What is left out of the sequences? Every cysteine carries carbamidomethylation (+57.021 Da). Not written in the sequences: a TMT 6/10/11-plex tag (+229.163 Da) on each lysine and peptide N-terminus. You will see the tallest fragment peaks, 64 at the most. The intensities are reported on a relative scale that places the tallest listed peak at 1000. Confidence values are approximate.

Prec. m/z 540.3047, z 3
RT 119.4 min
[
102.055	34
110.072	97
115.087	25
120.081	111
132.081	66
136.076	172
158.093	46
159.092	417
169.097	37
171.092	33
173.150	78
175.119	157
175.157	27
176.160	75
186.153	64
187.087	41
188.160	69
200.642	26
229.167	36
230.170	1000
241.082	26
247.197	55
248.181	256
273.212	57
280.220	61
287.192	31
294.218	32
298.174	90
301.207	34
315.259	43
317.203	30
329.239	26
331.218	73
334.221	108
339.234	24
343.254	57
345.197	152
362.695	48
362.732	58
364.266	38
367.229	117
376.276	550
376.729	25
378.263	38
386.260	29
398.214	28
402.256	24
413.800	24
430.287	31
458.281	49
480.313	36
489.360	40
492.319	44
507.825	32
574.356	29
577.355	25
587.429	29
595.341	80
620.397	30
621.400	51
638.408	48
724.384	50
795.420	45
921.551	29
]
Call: HIDEAWVYK (confidence 99%)
Elemental formula: C71[13C]8H117N15[15N]2O19
Monoisotopic mass: 1617.8921 Da
Mass error: +0.1 ppm
Observed mass: 1617.892 Da
Residues whose order the peaks leave open: V7-Y8
What each peak is: 102.055 imm(E) | 110.072 imm(H) | 136.076 imm(Y) | 159.092 imm(W) | 230.170 cleaved tag | 298.174 b3^2+ | 339.234 a1 | 362.695 b4^2+ | 367.229 b1 | 376.276 y1 | 398.214 b5^2+ | 480.313 b2 | 595.341 b3 | 620.397 y3-H2O | 638.408 y3 | 724.384 b4 | 795.420 b5

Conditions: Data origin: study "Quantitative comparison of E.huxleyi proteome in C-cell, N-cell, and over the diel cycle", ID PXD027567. Organism of origin: Emiliania huxleyi. Proteins were proteolysed with trypsin. Precursors were fragmented using HCD; instrument: Q Exactive HF.